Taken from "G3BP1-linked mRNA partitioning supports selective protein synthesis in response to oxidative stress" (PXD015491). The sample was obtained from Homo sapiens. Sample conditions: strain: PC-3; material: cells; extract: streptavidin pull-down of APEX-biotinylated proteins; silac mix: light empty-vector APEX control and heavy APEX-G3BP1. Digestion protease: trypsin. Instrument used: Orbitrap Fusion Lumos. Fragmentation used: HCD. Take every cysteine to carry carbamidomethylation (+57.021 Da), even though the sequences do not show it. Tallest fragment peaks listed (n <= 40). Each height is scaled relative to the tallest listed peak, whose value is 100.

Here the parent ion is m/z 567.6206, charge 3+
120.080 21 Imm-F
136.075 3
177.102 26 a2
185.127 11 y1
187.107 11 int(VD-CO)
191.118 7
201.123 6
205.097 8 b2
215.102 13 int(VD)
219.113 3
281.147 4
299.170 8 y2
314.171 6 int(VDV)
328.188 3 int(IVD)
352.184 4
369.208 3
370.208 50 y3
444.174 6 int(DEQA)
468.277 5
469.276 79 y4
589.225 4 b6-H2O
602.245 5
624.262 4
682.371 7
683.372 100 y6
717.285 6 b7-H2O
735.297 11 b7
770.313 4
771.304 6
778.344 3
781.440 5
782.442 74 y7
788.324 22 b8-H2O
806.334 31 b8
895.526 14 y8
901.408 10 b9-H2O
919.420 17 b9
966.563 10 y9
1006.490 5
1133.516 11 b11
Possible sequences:
1) GFGTDEQAIVDVVANR(+10.01) 99%
Calculated monoisotopic mass: 1699.8405 Da
Precursor error: -0.3 ppm
Intensity explained: 88%
Backbone bonds with an ion: 10 of 15
Species: Homo sapiens
Measured neutral mass: 1699.840 Da